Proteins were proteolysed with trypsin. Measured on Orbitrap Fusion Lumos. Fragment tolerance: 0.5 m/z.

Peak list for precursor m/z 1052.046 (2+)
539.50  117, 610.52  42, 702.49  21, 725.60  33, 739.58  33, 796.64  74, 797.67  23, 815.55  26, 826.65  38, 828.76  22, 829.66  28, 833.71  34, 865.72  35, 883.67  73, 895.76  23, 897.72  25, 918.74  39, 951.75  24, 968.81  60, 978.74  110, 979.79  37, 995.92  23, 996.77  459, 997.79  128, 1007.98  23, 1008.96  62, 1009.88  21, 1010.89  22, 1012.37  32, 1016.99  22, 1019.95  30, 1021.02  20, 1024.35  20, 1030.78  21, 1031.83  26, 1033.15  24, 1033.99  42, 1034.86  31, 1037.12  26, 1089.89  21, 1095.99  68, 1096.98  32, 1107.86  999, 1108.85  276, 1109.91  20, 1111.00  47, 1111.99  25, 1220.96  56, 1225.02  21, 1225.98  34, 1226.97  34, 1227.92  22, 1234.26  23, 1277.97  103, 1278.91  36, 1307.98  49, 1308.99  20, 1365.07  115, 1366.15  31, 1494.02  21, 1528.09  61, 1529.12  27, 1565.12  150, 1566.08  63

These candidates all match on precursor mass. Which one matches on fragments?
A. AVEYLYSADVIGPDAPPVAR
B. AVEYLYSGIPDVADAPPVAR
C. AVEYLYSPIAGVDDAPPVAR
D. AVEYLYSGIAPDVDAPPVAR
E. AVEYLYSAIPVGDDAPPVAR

AVEYLYSGIPDVADAPPVAR, listed as B.

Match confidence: 99%
Fragment annotation: 539.50 y5 | 725.60 y7 | 739.58 b6 | 796.64 y8 | 797.67 y8 iso1 | 826.65 b7 | 865.72 b8-18 | 883.67 b8 | 895.76 y9 | 968.81 a9 | 978.74 b9-18 | 996.77 b9 | 997.79 b9 iso1 | 1010.89 y10 | 1089.89 y11-18 | 1107.86 y11 | 1108.85 y11 iso1 | 1220.96 y12 | 1277.97 y13 | 1278.91 y13 iso1 | 1307.98 b12 | 1308.99 b12 iso1 | 1365.07 y14 | 1366.15 y14 iso1 | 1494.02 b14 | 1528.09 y15 | 1529.12 y15 iso1 | 1565.12 b15 | 1566.08 b15 iso1